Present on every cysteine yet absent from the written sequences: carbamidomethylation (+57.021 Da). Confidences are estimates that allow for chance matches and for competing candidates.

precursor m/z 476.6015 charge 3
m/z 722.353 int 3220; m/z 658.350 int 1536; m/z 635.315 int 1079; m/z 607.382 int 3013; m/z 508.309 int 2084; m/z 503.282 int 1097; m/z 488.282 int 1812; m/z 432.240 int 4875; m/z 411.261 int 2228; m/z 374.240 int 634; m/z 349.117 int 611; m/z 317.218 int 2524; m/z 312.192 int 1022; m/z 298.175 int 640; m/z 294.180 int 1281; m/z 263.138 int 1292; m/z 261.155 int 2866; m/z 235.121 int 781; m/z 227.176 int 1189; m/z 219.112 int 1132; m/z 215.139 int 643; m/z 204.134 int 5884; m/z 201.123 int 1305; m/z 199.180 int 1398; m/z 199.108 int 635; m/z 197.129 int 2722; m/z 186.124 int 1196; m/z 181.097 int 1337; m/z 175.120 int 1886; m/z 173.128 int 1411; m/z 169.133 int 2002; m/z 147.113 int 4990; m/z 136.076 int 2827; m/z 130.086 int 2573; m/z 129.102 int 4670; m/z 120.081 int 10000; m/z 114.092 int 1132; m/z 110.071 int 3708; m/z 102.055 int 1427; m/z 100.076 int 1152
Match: VPTLPVVSM[+15.9949]NIGGK, probability 0.99
PTMs: oxidation on M9 | Elemental formula: C63H110N16O19S | Theoretical neutral mass: 1426.7854 Da | Backbone bonds with an ion: 12 of 13 | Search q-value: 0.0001 | Species: Taeniopygia guttata | Residues the ladder does not order: V1-P2
Peak annotations:
ion	m/z
y1-H2O	129.10
y1-NH3	130.09
y1	147.11
a2	169.13
internal PT-H2O	181.10
y2-H2O	186.12
b2	197.13
internal PT	199.11
y2	204.13
internal TL	215.14
y3	261.16
internal PTL-H2O	294.18
b3	298.18
internal PTL	312.19
internal SM[+15.9949]N	349.12
y4	374.24
b4	411.26
y5	488.28
b5	508.31
b6	607.38
y6	635.32
y7-CH4SO	658.35
y7	722.35

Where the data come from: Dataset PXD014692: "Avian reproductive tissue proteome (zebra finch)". Taxon: Taeniopygia guttata. Gonads dounced in RIPA buffer, 150 µg protein run on NuPAGE gel, 4 molecular-weight fractions per sample, in-gel trypsin digestion, StageTip desalting; EASY-nLC 1200 C18 215-min gradient, Q Exactive HF Top20 DDA, MaxQuant LFQ. Recorded for this sample: run type: fraction series; extract: RIPA buffer protein extract, SDS-PAGE in-gel tryptic digest. Proteins were digested with trypsin. Peptides were fragmented with HCD.